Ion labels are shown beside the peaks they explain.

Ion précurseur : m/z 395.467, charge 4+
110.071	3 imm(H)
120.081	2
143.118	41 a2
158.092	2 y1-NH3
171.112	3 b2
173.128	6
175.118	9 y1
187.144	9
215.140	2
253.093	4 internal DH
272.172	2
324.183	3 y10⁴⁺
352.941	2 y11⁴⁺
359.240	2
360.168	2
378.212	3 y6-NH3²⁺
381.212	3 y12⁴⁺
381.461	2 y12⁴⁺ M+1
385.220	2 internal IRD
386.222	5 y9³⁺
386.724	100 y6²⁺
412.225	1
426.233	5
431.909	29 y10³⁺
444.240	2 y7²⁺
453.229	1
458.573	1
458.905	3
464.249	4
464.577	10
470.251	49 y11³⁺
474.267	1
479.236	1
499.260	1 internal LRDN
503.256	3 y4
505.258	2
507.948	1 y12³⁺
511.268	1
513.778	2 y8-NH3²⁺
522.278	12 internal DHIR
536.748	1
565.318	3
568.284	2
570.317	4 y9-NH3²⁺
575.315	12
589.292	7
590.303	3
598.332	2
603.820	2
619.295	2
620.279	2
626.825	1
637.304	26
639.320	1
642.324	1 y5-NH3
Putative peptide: GIDHIRDLRDNVR (0.99)
Modified residues: none
Elemental formula: C65H111N25O21
Monoisotopic mass: 1577.8386 Da
Explained intensity: 71%
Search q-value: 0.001
Source protein: DNA polymerase III subunit gamma/tau (dnaX, B2URG8)
Residues: 100-112
Protein's organism: Akkermansia muciniphila
Residues the ladder does not order: I5-R6, L8-R9, D10-V12

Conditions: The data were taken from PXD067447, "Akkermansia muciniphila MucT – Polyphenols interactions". Taxon: Akkermansia muciniphila ATCC BAA-835. Sample conditions: strain: MucT (ATCC BAA-835); material: cells; medium: basal medium; treatment: vehicle control; time: 21 h. Cleavage enzyme: trypsin. Instrument: Orbitrap Exploris 480, HCD.